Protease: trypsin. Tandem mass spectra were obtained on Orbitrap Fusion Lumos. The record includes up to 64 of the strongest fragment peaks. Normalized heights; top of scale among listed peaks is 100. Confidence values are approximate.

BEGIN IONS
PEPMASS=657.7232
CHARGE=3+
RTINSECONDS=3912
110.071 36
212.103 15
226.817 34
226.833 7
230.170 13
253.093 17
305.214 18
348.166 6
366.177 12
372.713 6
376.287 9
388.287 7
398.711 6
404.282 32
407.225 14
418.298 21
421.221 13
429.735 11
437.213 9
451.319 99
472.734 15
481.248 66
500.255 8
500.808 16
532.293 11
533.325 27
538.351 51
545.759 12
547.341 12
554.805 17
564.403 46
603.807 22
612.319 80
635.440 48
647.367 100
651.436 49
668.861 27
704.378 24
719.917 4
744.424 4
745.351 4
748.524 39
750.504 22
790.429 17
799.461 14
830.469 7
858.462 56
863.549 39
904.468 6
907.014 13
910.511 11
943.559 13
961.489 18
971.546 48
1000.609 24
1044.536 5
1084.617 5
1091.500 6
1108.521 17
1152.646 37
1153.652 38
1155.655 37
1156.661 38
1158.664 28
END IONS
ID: [+304.2071]-VENPNLHDLAIK[+304.2071] 99%
PTMs: a TMTpro tag on the N-terminus and a TMTpro tag on K12
Intensity explained: 56%
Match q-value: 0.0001
Measured neutral mass: 1970.148 Da
Stretches of unproven order: none
Peak assignments: imm. H 110.071, int(NP) 212.103, int(HD) 253.093, intact tag 305.214, int(LHD) 366.177, a1 376.287, b1 404.282, int(HDLA) 437.213, y1 451.319, y6++ 500.808, b2 533.325, b7++ 554.805, y2 564.403, b8-NH3++ 603.807, b8++ 612.319, y3 635.440, b3 647.367, b9++ 668.861, b10++ 704.378, y10++ 719.917, b4 744.424, y4 748.524, a5 830.469, b5 858.462, y5 863.549, b6 971.546, y6 1000.609
Looks chimeric with: [+304.2071]-IENENGM[+15.9949]IVLSK[+304.2071], 3+, precursor 657.71. Ions: y2 538.351, b2 547.341, y3 651.436, y4 750.504, b4 790.429, b5 904.468, b6 961.489, b7 1108.521